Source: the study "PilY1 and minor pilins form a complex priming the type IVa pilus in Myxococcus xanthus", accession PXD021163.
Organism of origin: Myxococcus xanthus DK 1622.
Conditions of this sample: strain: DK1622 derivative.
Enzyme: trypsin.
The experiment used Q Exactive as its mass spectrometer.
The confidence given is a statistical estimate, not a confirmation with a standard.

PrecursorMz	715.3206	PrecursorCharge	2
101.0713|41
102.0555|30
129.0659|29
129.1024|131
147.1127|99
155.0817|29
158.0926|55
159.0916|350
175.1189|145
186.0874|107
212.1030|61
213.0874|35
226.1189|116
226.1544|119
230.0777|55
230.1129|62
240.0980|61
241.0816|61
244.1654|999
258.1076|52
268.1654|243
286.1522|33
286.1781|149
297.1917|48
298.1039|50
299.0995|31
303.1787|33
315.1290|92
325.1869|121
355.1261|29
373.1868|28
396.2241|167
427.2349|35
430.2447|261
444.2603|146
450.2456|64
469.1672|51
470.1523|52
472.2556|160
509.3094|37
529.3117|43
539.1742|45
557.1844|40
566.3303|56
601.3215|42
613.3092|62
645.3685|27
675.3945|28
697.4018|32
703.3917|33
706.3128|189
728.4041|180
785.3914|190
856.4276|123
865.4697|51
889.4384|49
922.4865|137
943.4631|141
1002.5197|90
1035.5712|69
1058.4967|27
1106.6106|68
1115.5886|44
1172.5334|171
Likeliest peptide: QEGGDSAATYFQR
Chance of being right: 99%
Also possible: n/a
Molecular formula: C60H88N18O23
Share of listed intensity explained: 30%
Bonds covered: 10 of 12
Source protein: GTP cyclohydrolase II (MXAN_0122, Q1DG18)
Residues: 344-356
Organism: Myxococcus xanthus
Neutral mass: 1428.627 Da
Residues whose order the peaks leave open: Q1-E2, A8-T9
Assigned peaks: a1 (101.0713), imm. E (102.0555), y1-17 (158.0926), y1 (175.1189), int GGD (230.0777), a2 (230.1129), b2-18 (240.0980), b2-17 (241.0816), b2 (258.1076), y2-17 (286.1522), b3-17 (298.1039), y2 (303.1787), b3 (315.1290), b4-17 (355.1261), y3 (450.2456), b5-18 (469.1672), b5-17 (470.1523), b6-17 (557.1844), y4 (613.3092), precursor-18^2+ (706.3128), y6 (785.3914), y7 (856.4276), y8 (943.4631), y9 (1058.4967), y11 (1172.5334)